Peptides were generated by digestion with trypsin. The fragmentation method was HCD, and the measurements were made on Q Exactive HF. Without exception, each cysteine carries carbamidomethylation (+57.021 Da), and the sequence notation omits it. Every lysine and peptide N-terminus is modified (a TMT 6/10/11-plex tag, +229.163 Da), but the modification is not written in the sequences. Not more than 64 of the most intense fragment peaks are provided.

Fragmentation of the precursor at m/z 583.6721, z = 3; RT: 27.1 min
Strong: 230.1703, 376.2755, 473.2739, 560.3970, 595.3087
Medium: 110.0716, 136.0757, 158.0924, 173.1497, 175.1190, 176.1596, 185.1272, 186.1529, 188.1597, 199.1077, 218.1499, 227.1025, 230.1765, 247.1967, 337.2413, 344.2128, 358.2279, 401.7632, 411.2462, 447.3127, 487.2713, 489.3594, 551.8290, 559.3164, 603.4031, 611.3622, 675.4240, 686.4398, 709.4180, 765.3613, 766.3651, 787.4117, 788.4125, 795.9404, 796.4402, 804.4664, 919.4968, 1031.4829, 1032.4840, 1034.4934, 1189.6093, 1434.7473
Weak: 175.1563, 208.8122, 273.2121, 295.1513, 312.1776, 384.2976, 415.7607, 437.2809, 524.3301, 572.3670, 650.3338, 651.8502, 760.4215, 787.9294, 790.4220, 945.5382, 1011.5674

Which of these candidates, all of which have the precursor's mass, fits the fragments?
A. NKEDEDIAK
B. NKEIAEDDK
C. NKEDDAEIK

Best fit: A
Compare the matched b and y ions: 13 for A, 4 for B and 8 for C.

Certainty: 0.99
Labelled peaks:
| m/z | ion |
|---|---|
| 230.1703 | intact tag |
| 344.2128 | b1 |
| 376.2755 | y1 |
| 415.7607 | b3++ |
| 447.3127 | y2 |
| 473.2739 | b4++ |
| 560.3970 | y3 |
| 595.3087 | b6++ |
| 651.8502 | b7++ |
| 675.4240 | y4 |
| 804.4664 | y5 |
| 919.4968 | y6 |
| 945.5382 | b4 |
| 1189.6093 | b6 |
Probable co-eluting peptide: QEYDESGPSIVHR [z=3] - y1 175.1190, y2 312.1776, y3 411.2462, b2 487.2713, y4 524.3301, y5 611.3622, b3 650.3338, b4 765.3613